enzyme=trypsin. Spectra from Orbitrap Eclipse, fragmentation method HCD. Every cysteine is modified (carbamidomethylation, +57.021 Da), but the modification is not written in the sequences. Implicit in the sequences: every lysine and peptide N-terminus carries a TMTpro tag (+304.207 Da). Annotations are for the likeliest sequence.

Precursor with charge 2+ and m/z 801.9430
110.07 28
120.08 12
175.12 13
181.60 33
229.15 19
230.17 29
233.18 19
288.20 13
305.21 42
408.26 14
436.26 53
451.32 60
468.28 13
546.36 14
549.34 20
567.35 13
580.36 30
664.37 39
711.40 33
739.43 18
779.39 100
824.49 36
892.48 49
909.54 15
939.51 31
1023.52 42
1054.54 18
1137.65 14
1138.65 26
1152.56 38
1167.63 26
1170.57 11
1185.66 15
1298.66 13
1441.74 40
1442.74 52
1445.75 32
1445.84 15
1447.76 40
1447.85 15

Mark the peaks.
451.32: y(1)
580.36: y(2)
711.40: y(3)
824.49: y(4)
939.51: y(5)
1054.54: y(6)
1167.63: y(7)
436.26: b(1)
549.34: b(2)
664.37: b(3)
779.39: b(4)
892.48: b(5)
1023.52: b(6)
1152.56: b(7)
408.26: a(1)
305.21: cleaved tag

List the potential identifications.
MLDDLMEK
Chance of being right: 0.99

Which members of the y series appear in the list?
y1, y2, y3, y4, y5, y6 and y7.

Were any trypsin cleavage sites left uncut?
Zero.

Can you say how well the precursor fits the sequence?
Using the theoretical m/z of 801.9400, one obtains an error of +3.8 ppm.

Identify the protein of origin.
Adenylate kinase 2, mitochondrial (Ak2, Q9WTP6), residues 110 to 117.